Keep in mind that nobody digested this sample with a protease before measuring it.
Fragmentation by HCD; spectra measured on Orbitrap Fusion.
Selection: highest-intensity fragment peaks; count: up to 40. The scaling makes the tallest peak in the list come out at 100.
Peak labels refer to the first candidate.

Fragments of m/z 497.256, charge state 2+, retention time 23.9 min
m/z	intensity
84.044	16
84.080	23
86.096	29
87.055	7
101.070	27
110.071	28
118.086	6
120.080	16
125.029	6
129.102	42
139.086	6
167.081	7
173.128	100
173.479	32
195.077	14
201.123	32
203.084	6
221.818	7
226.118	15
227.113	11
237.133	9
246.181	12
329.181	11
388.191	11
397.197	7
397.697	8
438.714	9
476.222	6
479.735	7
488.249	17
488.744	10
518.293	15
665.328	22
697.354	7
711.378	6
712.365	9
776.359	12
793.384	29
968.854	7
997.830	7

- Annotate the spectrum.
  84.044 is imm Q-NH3, 84.080 is imm K-NH3, 86.096 is imm L/I, 87.055 is imm N, 101.070 is imm Q, 118.086 is y1+, 173.128 is a2+, 201.123 is b2+, 246.181 is y2+, 329.181 is b3+, 388.191 is y7-H2O++, 397.197 is y7++, 438.714 is b8++, 488.249 is parent-H2O++, 488.744 is parent-NH3++, 518.293 is y5+, 665.328 is y6+, 776.359 is y7-NH3+, 793.384 is y7+

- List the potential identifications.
  SLQM[Oxidation]GTNKV (0.99)

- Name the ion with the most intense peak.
  The peak at m/z 173.128 is the ion a2+, which here means the first 2 residues (SL), charge 1+, minus CO.

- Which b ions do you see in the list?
  b2, b3 and b8.

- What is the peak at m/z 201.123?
  m/z 201.123, ion b2+, the first 2 residues (SL), charge 1+.

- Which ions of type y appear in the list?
  y1, y2, y5, y6 and y7.